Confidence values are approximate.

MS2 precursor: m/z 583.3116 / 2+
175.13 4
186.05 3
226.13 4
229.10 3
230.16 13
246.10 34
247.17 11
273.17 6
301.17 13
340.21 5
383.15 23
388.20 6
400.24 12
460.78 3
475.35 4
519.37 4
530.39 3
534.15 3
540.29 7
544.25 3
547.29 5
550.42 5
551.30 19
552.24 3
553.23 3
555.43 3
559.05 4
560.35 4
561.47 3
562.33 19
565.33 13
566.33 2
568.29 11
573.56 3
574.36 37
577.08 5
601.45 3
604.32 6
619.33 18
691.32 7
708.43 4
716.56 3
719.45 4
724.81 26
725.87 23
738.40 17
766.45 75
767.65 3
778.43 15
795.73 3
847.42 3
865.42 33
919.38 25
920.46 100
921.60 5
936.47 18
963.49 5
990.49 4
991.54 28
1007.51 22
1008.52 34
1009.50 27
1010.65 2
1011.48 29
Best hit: (tmt)-ASSSGFPGAR (prob. 99%)
Modifications: a TMT 6/10/11-plex tag on the N-terminus; Share of listed intensity explained: 58%; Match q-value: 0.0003; Protein: Mitogen-activated protein kinase kinase kinase 1 (MAP3K1, Q13233); Location: 9-18; Taxon: Homo sapiens
Peaks accounted for: 175.13 y1, 229.10 y2-NH3, 246.10 y2, 273.17 a1, 301.17 b1, 383.15 y4-NH3, 388.20 b2, 400.24 y4, 475.35 b3, 544.25 b4-H2O, 547.29 y5, 562.33 b4, 574.36 precursor-H2O^2, 601.45 b5-H2O, 604.32 y6, 619.33 b5, 691.32 y7, 738.40 a6, 766.45 b6, 767.65 b6 13C, 778.43 y8, 847.42 y9-H2O, 865.42 y9, 920.46 b8, 921.60 b8 13C, 963.49 a9, 991.54 b9

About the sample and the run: This sample is of Homo sapiens origin. The sample: fraction: 18. The proteins had been digested by trypsin. MS2 spectra: CID, acquired on Orbitrap Fusion Lumos. Fragment masses are of low resolution, good to about 0.5 m/z.